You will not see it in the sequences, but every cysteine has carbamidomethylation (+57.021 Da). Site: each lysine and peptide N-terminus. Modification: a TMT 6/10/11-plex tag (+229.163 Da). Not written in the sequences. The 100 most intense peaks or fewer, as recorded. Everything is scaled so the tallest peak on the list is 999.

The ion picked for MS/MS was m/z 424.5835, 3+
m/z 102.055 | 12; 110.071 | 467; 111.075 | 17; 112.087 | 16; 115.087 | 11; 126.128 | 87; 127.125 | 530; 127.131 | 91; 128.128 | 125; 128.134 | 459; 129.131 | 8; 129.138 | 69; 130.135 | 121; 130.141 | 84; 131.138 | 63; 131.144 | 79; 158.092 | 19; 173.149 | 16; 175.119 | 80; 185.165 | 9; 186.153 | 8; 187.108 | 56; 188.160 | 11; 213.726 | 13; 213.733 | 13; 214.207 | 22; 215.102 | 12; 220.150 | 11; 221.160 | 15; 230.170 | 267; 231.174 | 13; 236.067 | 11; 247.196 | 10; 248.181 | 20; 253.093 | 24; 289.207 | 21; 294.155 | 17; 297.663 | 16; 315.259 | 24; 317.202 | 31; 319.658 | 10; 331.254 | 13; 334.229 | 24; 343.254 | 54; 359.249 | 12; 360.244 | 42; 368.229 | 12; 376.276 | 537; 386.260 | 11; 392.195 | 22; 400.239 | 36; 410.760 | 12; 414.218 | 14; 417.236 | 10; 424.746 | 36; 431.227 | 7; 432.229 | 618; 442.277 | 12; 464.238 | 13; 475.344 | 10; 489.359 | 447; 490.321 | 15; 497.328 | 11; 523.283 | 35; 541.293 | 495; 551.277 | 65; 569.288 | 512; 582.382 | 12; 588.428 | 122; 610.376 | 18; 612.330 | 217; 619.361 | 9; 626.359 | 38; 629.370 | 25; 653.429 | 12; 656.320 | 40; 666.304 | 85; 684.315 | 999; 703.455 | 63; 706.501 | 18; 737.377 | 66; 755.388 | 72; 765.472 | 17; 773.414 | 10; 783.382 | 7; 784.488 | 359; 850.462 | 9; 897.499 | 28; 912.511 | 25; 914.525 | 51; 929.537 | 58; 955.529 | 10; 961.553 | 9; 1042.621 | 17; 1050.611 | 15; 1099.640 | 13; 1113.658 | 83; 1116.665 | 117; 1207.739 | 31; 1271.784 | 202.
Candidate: SDHDVIK, very strong, 99%
Matched intensity: 75%
Bonds covered: 6 of 6
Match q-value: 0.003
Protein's organism: Homo sapiens
Precursor neutral mass: 1270.729 Da
Assigned peaks: 110.071 is immonium H; 111.075 is immonium H isotope; 126.128 is tag reporter; 127.125 is tag reporter; 127.131 is tag reporter; 128.128 is tag reporter; 128.134 is tag reporter; 129.131 is tag reporter; 129.138 is tag reporter; 130.135 is tag reporter; 130.141 is tag reporter; 131.138 is tag reporter; 131.144 is tag reporter; 187.108 is internal-DV-CO; 215.102 is internal-DV; 230.170 is tag ion; 231.174 is tag ion isotope; 253.093 is internal-DH; 289.207 is a1; 317.202 is b1; 359.249 is y1-NH3; 376.276 is y1; 392.195 is b5^2+; 414.218 is b2-H2O; 432.229 is b2; 489.359 is y2; 541.293 is a3; 551.277 is b3-H2O; 569.288 is b3; 588.428 is y3; 656.320 is a4; 666.304 is b4-H2O; 684.315 is b4; 703.455 is y4; 755.388 is a5; 783.382 is b5

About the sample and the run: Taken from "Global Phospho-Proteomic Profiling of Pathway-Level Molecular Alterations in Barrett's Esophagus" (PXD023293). The sample was prepared from Homo sapiens. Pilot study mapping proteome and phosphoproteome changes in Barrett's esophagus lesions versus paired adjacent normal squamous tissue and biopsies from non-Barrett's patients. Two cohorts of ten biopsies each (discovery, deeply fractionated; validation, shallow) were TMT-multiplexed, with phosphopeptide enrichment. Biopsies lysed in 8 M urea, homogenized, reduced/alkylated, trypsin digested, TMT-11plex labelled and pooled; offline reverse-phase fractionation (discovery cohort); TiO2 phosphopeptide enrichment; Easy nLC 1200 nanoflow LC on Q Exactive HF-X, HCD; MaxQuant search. Experimental condition: material: esophageal biopsy; multiplexed: Barrett's esophagus, paired adjacent normal and non-Barrett's control biopsies. Proteins were cut into peptides with trypsin. Mass spectrometer: Q Exactive HF-X. Fragment peaks have been charge-reduced to 1+ wherever their charge could be determined.